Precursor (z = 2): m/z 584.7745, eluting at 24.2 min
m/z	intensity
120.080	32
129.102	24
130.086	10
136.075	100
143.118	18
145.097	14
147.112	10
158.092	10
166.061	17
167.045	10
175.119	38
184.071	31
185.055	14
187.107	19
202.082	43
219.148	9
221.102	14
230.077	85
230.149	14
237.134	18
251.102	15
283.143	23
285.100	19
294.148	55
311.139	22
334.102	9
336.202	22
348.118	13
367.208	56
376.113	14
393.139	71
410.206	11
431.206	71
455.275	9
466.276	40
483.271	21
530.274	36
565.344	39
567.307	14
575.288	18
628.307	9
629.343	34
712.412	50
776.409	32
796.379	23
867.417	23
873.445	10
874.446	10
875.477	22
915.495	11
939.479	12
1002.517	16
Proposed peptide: NDYFVVHM(ox)K
Confidence: 0.99
Mods: oxidation on M8; Formula: C53H77N13O15S; Backbone bonds with an ion: 7 of 8; Taxon: Homo sapiens
What each peak is:
136.075  immonium Y
230.077  b(2)
431.206  y(3)
393.139  b(3)
367.208  y(3)-CH4SO
294.148  y(2)
712.412  y(6)-CH4SO
202.082  a(2)
466.276  y(4)-CH4SO
565.344  y(5)-CH4SO
530.274  y(4)
629.343  y(5)
776.409  y(6)
120.080  immonium F
129.102  y(1)-H2O
283.143  int YF-CO
311.139  int YF
336.202  int VVH
875.477  y(7)-CH4SO
483.271  int FVVH
285.100  int HM(ox)
237.134  int VH
376.113  b(3)-NH3
230.149  y(2)-CH4SO
939.479  y(7)
410.206  int YFV
130.086  y(1)-NH3
147.112  y(1)

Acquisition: Sample species: Homo sapiens. Sample details: clinical group: histologically normal; time: fetal; material: heart; extract: basic reversed-phase peptide fractionation; method: basic reversed-phase fractionation, LTQ Orbitrap Elite; fraction: 02. The fragmentation method was HCD.